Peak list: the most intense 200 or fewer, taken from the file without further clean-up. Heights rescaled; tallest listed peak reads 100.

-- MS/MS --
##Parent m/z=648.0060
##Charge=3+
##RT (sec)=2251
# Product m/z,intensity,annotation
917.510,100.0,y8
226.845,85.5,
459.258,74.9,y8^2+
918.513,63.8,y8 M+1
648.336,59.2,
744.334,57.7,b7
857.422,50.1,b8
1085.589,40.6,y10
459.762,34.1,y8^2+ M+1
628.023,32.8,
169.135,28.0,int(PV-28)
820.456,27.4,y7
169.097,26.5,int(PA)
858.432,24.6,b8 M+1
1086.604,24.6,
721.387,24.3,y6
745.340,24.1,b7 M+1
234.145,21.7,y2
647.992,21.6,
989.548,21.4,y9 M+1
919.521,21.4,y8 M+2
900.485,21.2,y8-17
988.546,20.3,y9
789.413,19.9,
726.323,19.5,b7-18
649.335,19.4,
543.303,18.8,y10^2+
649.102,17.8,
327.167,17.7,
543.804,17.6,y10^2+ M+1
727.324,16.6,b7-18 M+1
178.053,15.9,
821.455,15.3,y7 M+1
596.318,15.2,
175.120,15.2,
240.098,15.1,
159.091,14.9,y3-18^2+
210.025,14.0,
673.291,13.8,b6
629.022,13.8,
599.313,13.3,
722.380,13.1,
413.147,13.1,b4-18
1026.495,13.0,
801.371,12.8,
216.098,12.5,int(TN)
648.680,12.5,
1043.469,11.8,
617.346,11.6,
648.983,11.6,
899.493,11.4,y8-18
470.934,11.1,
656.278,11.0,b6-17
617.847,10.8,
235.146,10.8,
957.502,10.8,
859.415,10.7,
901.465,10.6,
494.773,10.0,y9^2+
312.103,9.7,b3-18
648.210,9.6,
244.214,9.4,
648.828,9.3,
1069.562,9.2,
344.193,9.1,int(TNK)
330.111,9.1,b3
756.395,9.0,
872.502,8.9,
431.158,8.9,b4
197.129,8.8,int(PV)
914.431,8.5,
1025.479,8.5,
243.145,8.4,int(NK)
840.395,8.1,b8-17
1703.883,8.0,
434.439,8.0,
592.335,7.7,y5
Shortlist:
#1 C[+39.9949]SVTNKALPAPVERTTSK (confidence 70%)
Observed mass: 1940.996 Da

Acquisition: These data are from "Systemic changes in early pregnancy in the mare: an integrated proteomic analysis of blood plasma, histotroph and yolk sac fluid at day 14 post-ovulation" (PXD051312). Sample origin: Equus caballus. Experimental condition: health: non-pregnant; time: day 14 post-ovulation. Enzymatic digestion was performed using trypsin. The technique used to fragment the peptides was HCD.